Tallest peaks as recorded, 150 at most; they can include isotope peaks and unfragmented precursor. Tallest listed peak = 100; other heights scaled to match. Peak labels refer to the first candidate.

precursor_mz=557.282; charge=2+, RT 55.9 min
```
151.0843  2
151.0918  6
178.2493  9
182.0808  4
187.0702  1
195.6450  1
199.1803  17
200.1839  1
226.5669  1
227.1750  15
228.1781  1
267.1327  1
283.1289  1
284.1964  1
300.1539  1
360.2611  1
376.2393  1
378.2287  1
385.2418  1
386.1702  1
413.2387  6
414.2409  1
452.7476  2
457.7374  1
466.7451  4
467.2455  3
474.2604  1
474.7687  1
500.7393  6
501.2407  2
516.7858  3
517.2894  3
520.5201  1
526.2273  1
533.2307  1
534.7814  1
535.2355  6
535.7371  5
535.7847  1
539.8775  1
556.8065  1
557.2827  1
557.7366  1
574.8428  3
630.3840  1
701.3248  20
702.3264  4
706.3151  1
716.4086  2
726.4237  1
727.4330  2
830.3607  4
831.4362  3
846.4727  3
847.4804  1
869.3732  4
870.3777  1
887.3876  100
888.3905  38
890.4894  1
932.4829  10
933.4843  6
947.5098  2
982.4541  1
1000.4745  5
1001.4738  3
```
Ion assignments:
182.0808,y1 +Y
283.1289,y2 +T
701.3248,y5 +FRD
830.3607,y6 +E
887.3876,y7 +G
1000.4745,y8 +L
500.7393,y8 2+
227.1750,b2 +IL
284.1964,b3 +G
413.2387,b4 +E
716.4086,b6 +FR
831.4362,b7 +D
932.4829,b8 +T
466.7451,b8 2+
869.3732,y7-H2O
982.4541,y8-H2O
457.7374,b8-H2O 2+
199.1803,a2
385.2418,a4
557.2827,precursor 2+
187.0702,int. GE
300.1539,int. LGE
200.1839,a2 M+1
228.1781,b2 M+1
414.2409,b4 M+1
467.2455,b8 2+ M+1
501.2407,y8 2+ M+1
702.3264,y5 M+1
870.3777,y7-H2O M+1
888.3905,y7 M+1
933.4843,b8 M+1
1001.4738,y8 M+1
Possible sequences:
* ILGEFRDTY	firm, 99%
Formula: C51H76N12O16 | Calculated mass: 1112.5502 Da | Bond coverage: 7 of 8 | Protein match: Chromodomain-helicase-DNA-binding protein 9 (CHD9, Q3L8U1) | Taxon: Homo sapiens | Stretches of unproven order: F5-R6

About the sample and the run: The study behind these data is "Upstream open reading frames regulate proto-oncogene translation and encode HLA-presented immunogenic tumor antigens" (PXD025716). Sample species: Homo sapiens. Recorded for this sample: material: CD34-enriched hematopoietic progenitor cells from mobilized blood; clinical group: benign (no hematological malignancy); extract: HLA class I peptides (W6/32 immunoaffinity); method: nano-LC-MS/MS, Orbitrap Fusion Lumos, CID, positive. Digestion enzyme: none used. Ion dissociation was performed by CID.